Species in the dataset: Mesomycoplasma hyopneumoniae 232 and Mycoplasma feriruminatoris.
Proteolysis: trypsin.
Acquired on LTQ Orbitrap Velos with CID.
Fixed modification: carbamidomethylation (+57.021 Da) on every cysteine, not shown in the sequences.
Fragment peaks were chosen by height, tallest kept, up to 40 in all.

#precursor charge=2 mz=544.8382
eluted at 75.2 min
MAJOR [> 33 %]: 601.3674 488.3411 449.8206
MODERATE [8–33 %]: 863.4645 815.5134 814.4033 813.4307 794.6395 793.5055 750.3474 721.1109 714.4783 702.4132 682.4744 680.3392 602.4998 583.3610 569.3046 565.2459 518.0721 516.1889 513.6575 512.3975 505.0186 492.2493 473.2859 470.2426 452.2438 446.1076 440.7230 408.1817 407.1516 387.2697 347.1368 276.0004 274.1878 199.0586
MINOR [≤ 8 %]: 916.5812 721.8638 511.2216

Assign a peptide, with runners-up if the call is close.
{"ATTTILTLVR": "99%"}

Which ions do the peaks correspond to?
m/z 601.3674: b6
m/z 470.2426: b5-H2O
m/z 714.4783: y6
m/z 815.5134: b8
m/z 274.1878: y2
m/z 387.2697: y3
m/z 583.3610: b6-H2O
m/z 702.4132: b7
m/z 916.5812: y8